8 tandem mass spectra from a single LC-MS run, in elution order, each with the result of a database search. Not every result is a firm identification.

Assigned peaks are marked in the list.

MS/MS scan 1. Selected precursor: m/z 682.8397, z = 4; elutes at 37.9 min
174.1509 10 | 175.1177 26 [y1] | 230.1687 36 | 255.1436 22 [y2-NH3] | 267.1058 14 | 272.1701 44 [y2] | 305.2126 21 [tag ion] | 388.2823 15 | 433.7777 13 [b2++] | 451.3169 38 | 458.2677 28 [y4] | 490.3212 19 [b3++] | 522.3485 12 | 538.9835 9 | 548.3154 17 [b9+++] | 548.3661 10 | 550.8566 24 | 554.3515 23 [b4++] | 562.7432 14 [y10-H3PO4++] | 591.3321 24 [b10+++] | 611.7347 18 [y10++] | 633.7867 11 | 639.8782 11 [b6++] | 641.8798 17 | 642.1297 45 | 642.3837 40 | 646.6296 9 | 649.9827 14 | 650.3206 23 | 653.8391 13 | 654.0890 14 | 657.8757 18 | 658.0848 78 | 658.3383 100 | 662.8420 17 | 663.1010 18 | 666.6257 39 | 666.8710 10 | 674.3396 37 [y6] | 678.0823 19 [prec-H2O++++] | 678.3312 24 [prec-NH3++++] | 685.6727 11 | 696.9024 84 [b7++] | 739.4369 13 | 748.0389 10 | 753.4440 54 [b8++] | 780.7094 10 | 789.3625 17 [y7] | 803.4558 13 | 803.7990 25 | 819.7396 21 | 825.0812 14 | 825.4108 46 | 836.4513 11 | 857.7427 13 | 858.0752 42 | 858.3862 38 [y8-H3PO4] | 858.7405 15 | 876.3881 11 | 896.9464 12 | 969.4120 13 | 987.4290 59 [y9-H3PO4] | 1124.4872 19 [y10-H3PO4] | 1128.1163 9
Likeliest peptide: [+304.2071]-K[+304.2071]EIQNGNLHES[+79.9663]DSESVPR via the M+1 peak (very strong)

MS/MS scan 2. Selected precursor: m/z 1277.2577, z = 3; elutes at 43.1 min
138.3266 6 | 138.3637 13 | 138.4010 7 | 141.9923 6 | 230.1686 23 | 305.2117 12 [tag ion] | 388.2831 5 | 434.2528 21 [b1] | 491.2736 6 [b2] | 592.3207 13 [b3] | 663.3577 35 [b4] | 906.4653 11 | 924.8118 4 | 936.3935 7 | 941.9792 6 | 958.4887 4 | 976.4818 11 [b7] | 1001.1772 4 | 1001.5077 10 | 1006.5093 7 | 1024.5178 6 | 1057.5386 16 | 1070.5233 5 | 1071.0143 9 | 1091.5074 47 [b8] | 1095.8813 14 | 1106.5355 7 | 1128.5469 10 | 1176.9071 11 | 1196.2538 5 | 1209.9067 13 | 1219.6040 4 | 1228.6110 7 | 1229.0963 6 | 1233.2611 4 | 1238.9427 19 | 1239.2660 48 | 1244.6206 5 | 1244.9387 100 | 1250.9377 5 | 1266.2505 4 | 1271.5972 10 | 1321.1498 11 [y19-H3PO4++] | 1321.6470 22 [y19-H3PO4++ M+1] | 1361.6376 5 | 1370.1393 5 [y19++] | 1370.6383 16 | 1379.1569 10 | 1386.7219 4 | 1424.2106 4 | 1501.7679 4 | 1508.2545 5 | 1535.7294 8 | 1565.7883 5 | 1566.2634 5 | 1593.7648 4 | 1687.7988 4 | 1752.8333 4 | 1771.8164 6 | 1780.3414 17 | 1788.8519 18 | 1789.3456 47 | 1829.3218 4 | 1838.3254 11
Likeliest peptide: [+304.2071]-EGTAPSEN[+0.9840]GET[+79.9663]K[+304.2071]AEEAQK[+304.2071]TESVDNEGE (weak)

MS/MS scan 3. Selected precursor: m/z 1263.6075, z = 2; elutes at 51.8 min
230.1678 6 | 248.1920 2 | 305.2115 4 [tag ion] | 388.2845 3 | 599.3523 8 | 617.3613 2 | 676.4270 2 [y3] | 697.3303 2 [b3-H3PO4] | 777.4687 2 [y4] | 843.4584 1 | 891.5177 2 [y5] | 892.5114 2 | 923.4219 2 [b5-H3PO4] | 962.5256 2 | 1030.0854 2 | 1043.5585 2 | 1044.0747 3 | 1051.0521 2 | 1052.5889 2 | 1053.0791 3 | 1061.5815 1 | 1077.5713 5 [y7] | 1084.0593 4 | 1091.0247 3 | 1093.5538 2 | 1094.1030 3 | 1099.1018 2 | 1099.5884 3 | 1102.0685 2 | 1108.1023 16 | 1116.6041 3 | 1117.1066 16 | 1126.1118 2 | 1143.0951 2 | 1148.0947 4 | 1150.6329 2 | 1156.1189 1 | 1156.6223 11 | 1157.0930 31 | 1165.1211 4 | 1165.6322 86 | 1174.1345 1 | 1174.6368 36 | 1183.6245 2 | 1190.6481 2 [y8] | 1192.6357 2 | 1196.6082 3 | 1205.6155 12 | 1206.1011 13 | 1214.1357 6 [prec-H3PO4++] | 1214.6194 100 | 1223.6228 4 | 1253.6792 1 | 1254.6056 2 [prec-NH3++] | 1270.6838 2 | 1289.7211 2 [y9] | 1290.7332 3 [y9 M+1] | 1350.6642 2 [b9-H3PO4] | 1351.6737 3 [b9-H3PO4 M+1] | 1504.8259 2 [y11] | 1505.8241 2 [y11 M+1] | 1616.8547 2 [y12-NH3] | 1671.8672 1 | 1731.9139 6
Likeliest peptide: [+304.2071]-S[+79.9663]RS[+79.9663]PESQVIGENTK[+304.2071]QP via the M+1 peak (weak); else [+304.2071]-SRS[+79.9663]PES[+79.9663]QVIGENTK[+304.2071]QP via the M+1 peak (very weak); else [+304.2071]-S[+79.9663]RSPES[+79.9663]QVIGENTK[+304.2071]QP via the M+1 peak (very weak)
Positional isomers that this scan does not fully resolve.

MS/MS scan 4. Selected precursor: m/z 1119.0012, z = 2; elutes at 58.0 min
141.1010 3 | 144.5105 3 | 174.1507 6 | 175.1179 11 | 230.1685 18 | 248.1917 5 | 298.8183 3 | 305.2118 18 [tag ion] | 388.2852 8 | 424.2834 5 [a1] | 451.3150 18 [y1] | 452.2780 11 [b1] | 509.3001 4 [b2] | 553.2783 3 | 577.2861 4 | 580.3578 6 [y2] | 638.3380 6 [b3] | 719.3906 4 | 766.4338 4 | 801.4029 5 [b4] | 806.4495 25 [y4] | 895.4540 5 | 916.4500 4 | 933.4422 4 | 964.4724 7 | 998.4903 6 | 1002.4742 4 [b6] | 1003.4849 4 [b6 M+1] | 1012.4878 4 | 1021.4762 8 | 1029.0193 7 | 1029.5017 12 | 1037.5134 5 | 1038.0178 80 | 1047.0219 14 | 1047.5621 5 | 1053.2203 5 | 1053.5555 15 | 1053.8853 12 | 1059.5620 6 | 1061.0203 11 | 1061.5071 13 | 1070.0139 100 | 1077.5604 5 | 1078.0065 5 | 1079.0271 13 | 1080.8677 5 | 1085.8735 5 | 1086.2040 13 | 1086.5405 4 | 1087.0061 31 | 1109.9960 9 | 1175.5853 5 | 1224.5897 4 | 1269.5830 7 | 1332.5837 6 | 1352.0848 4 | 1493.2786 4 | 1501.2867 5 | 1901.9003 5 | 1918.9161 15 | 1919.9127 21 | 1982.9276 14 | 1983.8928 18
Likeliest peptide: [+304.2071]-FGEYNSNM[+15.9949]S[+79.9663]PEEK[+304.2071] via the M+1 peak (strong)

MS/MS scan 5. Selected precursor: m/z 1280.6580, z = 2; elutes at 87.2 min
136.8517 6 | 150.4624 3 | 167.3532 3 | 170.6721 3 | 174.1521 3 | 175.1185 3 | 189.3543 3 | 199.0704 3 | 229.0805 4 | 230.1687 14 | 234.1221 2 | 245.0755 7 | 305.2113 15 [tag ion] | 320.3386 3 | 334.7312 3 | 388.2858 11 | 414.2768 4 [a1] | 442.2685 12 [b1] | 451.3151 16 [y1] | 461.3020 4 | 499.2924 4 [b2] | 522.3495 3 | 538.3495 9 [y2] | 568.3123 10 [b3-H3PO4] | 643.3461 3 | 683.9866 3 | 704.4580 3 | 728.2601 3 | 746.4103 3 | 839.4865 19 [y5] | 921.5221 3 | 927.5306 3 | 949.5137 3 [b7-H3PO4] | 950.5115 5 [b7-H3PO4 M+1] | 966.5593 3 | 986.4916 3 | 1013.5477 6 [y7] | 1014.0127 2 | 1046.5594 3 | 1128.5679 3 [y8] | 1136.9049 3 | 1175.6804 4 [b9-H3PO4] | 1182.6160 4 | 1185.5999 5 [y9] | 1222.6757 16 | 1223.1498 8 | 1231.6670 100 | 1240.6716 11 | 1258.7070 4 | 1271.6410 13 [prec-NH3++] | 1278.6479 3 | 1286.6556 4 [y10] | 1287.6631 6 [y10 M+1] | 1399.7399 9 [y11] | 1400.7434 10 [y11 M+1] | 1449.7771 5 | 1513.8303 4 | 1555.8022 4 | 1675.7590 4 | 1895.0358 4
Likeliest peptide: [+304.2071]-HGS[+79.9663]GPNIILTGDSSPGFSK[+304.2071] via the M+1 peak (very strong)

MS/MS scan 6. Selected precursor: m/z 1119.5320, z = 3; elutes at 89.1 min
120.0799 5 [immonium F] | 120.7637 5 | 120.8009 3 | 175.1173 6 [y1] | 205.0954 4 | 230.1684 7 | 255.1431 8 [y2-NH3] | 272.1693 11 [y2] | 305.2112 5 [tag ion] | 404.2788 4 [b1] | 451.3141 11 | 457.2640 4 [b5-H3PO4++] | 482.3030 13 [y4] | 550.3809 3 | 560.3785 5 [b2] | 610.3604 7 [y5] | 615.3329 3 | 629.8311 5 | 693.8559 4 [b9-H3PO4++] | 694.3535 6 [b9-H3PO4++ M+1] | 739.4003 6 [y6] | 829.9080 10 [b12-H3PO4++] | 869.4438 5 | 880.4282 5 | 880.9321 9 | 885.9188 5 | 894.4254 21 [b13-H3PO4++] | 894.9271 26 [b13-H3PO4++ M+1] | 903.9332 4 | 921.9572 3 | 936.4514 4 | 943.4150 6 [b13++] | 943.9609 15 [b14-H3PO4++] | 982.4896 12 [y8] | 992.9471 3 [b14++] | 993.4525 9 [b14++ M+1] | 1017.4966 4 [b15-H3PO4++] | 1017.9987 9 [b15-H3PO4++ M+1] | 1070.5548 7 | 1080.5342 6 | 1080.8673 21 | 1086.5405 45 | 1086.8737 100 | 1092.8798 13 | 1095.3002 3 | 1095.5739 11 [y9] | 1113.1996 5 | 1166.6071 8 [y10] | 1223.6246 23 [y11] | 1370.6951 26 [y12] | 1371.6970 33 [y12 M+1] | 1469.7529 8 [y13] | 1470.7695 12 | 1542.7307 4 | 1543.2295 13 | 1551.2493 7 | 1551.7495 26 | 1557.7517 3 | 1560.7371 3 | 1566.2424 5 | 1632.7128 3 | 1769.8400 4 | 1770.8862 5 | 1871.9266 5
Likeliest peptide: [+304.2071]-VRHFS[+79.9663]QSEETGNEVFGALNEEQPLPR via the M+2 peak (strong); else [+304.2071]-VRHFSQS[+79.9663]EETGNEVFGALNEEQPLPR via the M+2 peak (very weak)
Positional isomers that this scan does not fully resolve.

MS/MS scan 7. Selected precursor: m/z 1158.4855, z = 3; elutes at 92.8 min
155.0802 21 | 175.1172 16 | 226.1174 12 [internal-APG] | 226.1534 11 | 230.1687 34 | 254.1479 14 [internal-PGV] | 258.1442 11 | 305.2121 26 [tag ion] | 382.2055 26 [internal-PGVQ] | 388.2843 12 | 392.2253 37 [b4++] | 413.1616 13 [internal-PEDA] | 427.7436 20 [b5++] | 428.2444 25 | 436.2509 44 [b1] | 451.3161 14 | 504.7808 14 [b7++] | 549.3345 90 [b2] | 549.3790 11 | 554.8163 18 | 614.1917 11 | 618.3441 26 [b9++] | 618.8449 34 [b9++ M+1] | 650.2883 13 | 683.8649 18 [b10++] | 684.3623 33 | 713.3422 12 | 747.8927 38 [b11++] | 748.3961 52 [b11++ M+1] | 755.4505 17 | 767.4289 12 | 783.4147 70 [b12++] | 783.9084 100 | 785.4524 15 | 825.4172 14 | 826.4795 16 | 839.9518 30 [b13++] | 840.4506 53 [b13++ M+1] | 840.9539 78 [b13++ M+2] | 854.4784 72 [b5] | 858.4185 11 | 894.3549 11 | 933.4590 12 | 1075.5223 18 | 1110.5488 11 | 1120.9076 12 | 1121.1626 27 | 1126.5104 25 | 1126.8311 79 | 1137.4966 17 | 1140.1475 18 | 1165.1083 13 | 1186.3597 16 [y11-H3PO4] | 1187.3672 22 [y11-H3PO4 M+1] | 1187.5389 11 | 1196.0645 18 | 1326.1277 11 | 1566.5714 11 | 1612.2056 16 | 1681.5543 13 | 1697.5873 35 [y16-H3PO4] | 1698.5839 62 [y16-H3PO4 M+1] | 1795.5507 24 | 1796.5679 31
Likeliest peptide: [+304.2071]-MLPHAPGVQMQAIPEDAVHEDS[+79.9663]GDEDGED (strong)

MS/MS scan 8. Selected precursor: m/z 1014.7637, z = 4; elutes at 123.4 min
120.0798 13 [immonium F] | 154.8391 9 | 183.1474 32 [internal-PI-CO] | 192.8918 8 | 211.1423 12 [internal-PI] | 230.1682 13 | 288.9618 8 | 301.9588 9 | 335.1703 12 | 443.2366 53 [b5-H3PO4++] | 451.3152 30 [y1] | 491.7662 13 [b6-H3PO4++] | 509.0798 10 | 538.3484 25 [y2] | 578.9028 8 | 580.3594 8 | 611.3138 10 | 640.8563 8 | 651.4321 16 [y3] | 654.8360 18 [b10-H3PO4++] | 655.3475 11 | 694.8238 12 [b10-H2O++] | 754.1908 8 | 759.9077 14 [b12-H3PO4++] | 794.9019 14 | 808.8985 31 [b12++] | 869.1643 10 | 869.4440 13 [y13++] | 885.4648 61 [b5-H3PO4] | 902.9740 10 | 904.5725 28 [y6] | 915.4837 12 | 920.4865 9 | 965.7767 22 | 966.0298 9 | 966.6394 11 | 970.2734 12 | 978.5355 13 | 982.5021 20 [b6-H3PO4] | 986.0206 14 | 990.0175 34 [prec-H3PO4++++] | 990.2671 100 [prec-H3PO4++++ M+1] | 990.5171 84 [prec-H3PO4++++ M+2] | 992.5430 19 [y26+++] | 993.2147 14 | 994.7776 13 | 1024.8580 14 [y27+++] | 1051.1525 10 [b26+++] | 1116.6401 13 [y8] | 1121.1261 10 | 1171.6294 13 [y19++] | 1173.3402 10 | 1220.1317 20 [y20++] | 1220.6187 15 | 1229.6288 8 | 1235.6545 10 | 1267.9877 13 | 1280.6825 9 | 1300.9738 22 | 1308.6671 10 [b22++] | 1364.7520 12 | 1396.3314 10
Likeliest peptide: [+304.2071]-REPES[+79.9663]PPASAPIPLFGADTIGQRS[+79.9663]PDGPVLSK[+304.2071] via the M+1 peak (weak); else [+304.2071]-REPES[+79.9663]PPASAPIPLFGADT[+79.9663]IGQRSPDGPVLSK[+304.2071] via the M+1 peak (very weak); else [+304.2071]-REPES[+79.9663]PPASAPIPLFGADTIGQ[+0.9840]RS[+79.9663]PDGPVLSK[+304.2071] (very weak)

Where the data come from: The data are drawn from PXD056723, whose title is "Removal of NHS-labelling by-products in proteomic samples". Organisms in this study: Homo sapiens and Bos taurus. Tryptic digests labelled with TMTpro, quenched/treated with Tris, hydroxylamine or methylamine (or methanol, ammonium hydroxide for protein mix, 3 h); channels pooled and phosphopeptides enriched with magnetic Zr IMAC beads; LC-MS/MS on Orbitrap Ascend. Sample details: strain: Expi293; material: cell line tryptic peptides; treatment: pooled quench conditions; extract: phosphopeptide enriched (Zr IMAC); pooled channels: Tris, hydroxylamine, methylamine quench. The peptides result from digestion with trypsin. Instrument = Orbitrap Ascend; fragmentation = HCD.